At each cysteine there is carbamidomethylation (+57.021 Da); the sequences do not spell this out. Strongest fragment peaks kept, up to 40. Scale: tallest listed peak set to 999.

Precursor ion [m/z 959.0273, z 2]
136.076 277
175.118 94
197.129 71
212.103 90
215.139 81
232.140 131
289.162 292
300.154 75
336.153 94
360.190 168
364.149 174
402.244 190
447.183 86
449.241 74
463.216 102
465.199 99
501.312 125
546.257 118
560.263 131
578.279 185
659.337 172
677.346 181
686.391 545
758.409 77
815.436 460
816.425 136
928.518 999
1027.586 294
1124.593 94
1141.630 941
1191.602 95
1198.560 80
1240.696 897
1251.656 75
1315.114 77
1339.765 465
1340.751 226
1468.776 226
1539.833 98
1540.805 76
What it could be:
- LTYAEVVNVIEGQVLGGR | 99%
Formula: C85H141N23O27
Theoretical neutral mass: 1916.0367 Da
Mass error: +1.7 ppm
Cleavages seen: 15 of 17
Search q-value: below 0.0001
From protein: Transcriptional regulator (BATR1942_12430, A0ABM5M010)
Position in protein: 72-89
Taxon: Bacillus atrophaeus
Stretches of unproven order: L1-T2, G12-Q13
Fragment matches: {"136.08": "imm. Y", "175.12": "y1", "197.13": "b2-H2O", "215.14": "b2", "232.14": "y2", "289.16": "y3", "300.15": "internal AEV", "336.15": "internal TYA", "360.19": "b3-H2O", "364.15": "internal YAE", "402.24": "y4", "449.24": "b4", "463.22": "internal YAEV", "465.20": "internal TYAE", "501.31": "y5", "578.28": "b5", "659.34": "b6-H2O", "677.35": "b6", "686.39": "y7", "758.41": "b7-H2O", "815.44": "y8", "928.52": "y9", "1027.59": "y10", "1124.59": "y11-NH3", "1141.63": "y11", "1240.70": "y12", "1339.77": "y13", "1539.83": "y15"}

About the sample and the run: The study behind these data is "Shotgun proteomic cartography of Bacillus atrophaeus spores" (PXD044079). Sample species: Bacillus atrophaeus ATCC 9372. Sample details: strain: ATCC 9372; material: spores; extract: SDS-PAGE single band, trypsin digest. Digest: trypsin. The experiment used Q Exactive HF as its mass spectrometer.